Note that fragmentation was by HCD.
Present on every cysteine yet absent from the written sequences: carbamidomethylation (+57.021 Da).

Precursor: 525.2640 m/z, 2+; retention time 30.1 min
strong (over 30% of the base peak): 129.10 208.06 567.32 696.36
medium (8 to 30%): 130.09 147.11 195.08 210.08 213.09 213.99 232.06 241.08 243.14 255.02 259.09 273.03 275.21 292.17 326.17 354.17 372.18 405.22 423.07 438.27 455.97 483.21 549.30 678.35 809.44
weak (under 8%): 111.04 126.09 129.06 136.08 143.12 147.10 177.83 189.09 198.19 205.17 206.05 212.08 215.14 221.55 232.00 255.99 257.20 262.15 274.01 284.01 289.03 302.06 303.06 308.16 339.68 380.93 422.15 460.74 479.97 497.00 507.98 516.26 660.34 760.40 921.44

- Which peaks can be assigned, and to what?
  * 147.11 = y1 +K
* 275.21 = y2 +K
* 438.27 = y3 +Y
* 567.32 = y4 +E
* 696.36 = y5 +E
* 809.44 = y6 +L
* 405.22 = y6^2
* 241.08 = b2 +[-17.0265]-QE
* 354.17 = b3 +L
* 483.21 = b4 +E
* 129.10 = y1-18
* 130.09 = y1-17
* 257.20 = y2-18
* 549.30 = y4-18
* 678.35 = y5-18
* 339.68 = y5-18^2
* 460.74 = y7-18^2
* 213.09 = a2
* 326.17 = a3
* 516.26 = precursor-18^2
* 215.14 = internal-EL-28
* 243.14 = internal-EL
* 259.09 = internal-EE
* 292.17 = internal-YK
* 372.18 = internal-ELE
* 422.15 = internal-EEY
* 136.08 = imm Y

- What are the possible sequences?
  [-17.0265]-QELEEYKK (0.99)

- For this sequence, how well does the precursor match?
  We calculate m/z 525.2611, so the error is +5.5 ppm.